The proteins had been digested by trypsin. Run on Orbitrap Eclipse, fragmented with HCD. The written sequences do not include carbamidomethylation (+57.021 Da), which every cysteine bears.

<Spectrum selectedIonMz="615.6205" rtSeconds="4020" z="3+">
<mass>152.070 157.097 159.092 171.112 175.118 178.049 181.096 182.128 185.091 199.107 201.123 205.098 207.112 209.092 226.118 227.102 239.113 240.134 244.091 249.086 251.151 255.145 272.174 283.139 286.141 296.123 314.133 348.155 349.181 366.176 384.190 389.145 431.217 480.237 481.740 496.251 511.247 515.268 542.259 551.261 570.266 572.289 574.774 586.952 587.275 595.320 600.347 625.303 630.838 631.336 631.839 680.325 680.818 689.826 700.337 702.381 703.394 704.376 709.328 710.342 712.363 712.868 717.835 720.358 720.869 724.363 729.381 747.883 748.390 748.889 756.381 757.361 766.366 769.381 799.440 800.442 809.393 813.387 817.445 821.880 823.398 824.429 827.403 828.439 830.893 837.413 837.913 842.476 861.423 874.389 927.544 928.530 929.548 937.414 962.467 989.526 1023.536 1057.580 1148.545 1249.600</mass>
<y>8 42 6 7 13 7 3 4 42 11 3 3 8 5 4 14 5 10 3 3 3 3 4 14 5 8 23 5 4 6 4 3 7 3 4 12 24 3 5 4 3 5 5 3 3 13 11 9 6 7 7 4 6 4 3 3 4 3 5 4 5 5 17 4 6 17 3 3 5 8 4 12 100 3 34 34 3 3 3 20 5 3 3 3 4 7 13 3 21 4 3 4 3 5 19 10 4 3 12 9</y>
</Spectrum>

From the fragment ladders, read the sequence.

The precursor ion (m/z 615.6205, charge 3+) has a neutral mass of 1843.840 Da.

y ions, from the C-terminus, starting at water plus a proton (19.018):
y1 175.118: +156.100 = R
y3 349.181: +174.063 = perhaps S + S
y4 496.251: +147.070 = F
y5 595.320: +99.069 = V
y6 724.363: +129.043 = E
y7 861.423: +137.060 = H
y8 962.467: +101.044 = T
y9 1148.545: +186.078 = W
y10 1249.600: +101.055 = T
From the last y ion to the whole peptide (MH+): 595.25 = an unassigned stretch

b ladder, read from the N-terminal end, beginning with a proton (1.007):
b2 185.091: +184.084 = a gap, perhaps P + S
b3 314.133: +129.042 = E

Joining the ladders at b 314.133 and y 1249.600: 282.12 = an unassigned stretch

Result: [184.084 Da]E[282.12 Da]TWTHEVF[174.063 Da]R, incomplete where a mass is shown.

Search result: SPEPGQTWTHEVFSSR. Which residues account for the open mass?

184.084 = SP (calculated 184.085)
282.12 = PGQ (calculated 282.133)
174.063 = SS (calculated 174.064)
Calculated mass 1843.849 Da; observed 1843.840 Da.

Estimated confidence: very high
What each peak is:
* 157.097 = a2
* 159.092 = Imm-W
* 175.118 = y1
* 185.091 = b2
* 199.107 = int. PE-28
* 209.092 = int. PE-18
* 227.102 = int. PE
* 239.113 = int. TH
* 283.139 = int. PGQ
* 286.141 = a3
* 296.123 = b3-18
* 314.133 = b3
* 349.181 = y3
* 366.176 = int. HEV
* 384.190 = int. PGQT
* 431.217 = y7^2
* 481.740 = y8^2
* 496.251 = y4
* 511.247 = y13^3
* 570.266 = int. PGQTW
* 574.774 = y9^2
* 595.320 = y5
* 625.303 = y10^2
* 680.325 = y11-18^2
* 680.818 = y11-17^2
* 709.328 = y12-17^2
* 717.835 = y12^2
* 724.363 = y6
* 757.361 = y13-18^2
* 766.366 = y13^2
* 821.880 = y14-18^2
* 830.893 = y14^2
* 861.423 = y7
* 962.467 = y8
* 1148.545 = y9
* 1249.600 = y10